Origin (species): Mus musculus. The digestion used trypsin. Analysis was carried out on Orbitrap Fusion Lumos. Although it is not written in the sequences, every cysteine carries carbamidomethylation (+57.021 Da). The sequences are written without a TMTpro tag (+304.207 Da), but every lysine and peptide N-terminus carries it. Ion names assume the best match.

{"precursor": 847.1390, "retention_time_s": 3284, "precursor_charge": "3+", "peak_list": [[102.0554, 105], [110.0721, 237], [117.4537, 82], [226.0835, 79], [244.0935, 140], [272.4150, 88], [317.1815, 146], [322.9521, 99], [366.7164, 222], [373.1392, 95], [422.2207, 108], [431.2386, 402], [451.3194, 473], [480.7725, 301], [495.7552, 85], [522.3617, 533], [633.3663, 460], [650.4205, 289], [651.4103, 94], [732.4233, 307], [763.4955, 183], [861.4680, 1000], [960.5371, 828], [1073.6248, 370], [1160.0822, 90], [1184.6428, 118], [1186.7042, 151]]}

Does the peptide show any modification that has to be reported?
No modifications to list.

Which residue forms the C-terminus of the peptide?
Lysine [K].

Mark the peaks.
* 451.3194 = y1
* 522.3617 = y2
* 650.4205 = y3
* 763.4955 = y4
* 732.4233 = b4
* 861.4680 = b5
* 960.5371 = b6
* 1073.6248 = b7
* 1186.7042 = b8
* 226.0835 = EN-H2O internal
* 244.0935 = EN internal
* 373.1392 = ENE internal
* 102.0554 = imm E

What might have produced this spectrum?
AQEVEVLLSENEMLQAK (prob. 99%)